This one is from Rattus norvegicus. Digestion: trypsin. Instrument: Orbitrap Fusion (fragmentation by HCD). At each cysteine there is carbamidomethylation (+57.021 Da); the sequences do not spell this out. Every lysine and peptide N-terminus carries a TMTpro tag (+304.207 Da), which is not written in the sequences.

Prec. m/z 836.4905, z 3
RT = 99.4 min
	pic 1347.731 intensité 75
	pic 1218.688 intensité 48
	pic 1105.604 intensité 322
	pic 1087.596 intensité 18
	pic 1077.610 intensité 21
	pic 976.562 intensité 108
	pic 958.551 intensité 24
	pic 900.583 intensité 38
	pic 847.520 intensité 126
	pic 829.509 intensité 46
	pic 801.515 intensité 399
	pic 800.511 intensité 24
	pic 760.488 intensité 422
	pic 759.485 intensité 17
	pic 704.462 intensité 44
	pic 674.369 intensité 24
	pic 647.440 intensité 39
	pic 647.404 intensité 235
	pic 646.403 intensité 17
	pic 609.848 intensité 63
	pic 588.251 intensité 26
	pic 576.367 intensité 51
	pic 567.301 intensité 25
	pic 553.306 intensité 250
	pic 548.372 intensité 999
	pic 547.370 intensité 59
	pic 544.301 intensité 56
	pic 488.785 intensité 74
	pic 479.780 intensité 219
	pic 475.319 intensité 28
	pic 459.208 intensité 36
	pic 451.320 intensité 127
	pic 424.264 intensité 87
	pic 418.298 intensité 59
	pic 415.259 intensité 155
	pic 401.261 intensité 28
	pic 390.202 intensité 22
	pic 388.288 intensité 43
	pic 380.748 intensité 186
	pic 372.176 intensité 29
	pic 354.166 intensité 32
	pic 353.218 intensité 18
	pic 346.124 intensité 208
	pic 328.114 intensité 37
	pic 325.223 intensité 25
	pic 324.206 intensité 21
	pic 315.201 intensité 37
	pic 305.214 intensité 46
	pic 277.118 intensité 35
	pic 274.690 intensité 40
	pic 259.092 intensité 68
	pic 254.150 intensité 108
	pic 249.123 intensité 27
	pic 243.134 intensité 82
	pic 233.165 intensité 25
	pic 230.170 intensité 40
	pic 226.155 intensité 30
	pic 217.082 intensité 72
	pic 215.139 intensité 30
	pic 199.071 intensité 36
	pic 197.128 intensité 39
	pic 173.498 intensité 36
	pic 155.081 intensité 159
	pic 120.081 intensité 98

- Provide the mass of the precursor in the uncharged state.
  2506.450 Da, obtained as 3 × (m/z − 1.00728).

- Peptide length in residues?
  18 residues.

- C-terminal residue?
  That is lysine (K).

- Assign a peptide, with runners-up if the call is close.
  LGTAISEEIEFIVPGVPK, 99%

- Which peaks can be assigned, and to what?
  451.320: y(1) | 548.372: y(2) | 274.690: y(2) 2+ | 647.440: y(3) | 704.462: y(4) | 801.515: y(5) | 401.261: y(5) 2+ | 900.583: y(6) | 418.298: b(1) | 475.319: b(2) | 576.367: b(3) | 647.404: b(4) | 760.488: b(5) | 847.520: b(6) | 976.562: b(7) | 1105.604: b(8) | 1218.688: b(9) | 1347.731: b(10) | 829.509: b(6)-H2O | 958.551: b(7)-H2O | 1087.596: b(8)-H2O | 1077.610: a(8) | 155.081: internal PG | 197.128: internal VP | 199.071: internal SE-H2O | 215.139: internal EI-CO | 217.082: internal SE | 243.134: internal EI | 249.123: internal EF-CO | 254.150: internal VPG | 259.092: internal EE | 277.118: internal EF | 328.114: internal SEE-H2O | 346.124: internal SEE | 353.218: internal VPGV | 354.166: internal EEI-H2O | 372.176: internal EEI | 390.202: internal IEF | 459.208: internal ISEE | 120.081: F immonium | 305.214: intact tag

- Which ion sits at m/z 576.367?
  The peak at m/z 576.367 is b(3): the first 3 residues (LGT), charge 1+.

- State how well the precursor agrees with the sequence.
  With a calculated m/z of 836.4921, the error comes to -1.9 ppm.